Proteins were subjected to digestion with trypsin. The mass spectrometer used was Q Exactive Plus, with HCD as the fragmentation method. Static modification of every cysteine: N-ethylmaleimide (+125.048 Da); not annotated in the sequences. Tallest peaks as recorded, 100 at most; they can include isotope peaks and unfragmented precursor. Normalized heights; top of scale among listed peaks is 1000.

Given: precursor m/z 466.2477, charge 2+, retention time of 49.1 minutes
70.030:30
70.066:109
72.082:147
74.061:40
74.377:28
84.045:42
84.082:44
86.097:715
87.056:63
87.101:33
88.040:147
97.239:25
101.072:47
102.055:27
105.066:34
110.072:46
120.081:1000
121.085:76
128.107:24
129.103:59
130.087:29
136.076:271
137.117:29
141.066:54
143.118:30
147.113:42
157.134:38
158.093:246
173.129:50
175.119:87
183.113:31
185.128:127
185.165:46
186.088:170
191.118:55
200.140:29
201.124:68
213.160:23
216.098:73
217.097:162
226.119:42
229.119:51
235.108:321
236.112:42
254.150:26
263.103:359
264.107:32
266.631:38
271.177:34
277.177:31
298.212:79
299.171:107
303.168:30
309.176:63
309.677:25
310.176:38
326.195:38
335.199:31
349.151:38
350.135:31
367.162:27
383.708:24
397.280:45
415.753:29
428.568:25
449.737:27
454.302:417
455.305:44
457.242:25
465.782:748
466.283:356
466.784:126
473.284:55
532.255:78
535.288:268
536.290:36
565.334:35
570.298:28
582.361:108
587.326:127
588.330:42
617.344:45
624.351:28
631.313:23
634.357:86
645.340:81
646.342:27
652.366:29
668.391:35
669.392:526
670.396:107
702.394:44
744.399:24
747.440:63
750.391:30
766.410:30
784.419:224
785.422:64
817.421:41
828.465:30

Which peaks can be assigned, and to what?
185.128 -> y1 +R[Label:13C(6)15N(4)], 298.212 -> y2 +L, 397.280 -> y3 +V, 454.302 -> y4 +G, 582.361 -> y5 +Q, 669.392 -> y6 +S, 335.199 -> y6²⁺, 784.419 -> y7 +D, 263.103 -> b2 +FD, 350.135 -> b3 +S, 565.334 -> y5-NH3, 652.366 -> y6-NH3, 326.195 -> y6-H2O²⁺, 766.410 -> y7-H2O, 383.708 -> y7-H2O²⁺, 235.108 -> a2, 457.242 -> precursor-H2O²⁺, 158.093 -> QG-CO internal, 185.165 -> VL-CO internal, 186.088 -> QG internal, 213.160 -> VL internal, 216.098 -> SQ internal, 72.082 -> Imm-V, 84.045 -> Imm-Q-NH3, 86.097 -> Imm-L/I, 88.040 -> Imm-D, 101.072 -> Imm-Q, 120.081 -> Imm-F, 87.101 -> Imm-L/I M+1, 121.085 -> Imm-F M+1, 236.112 -> a2 M+1, 264.107 -> b2 M+1, 455.305 -> y4 M+1, 670.396 -> y6 M+1, 785.422 -> y7 M+1

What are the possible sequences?
FDSQGVLR[Label:13C(6)15N(4)]
Certainty: firm

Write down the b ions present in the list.
b2 and b3.

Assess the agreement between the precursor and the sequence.
The theoretical m/z is 466.2472, which gives an error of +1.1 ppm.

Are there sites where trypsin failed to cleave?
It has none.

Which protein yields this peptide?
Phosphoenolpyruvate carboxykinase [GTP] (Pepck1, P20007), residues 343 to 350.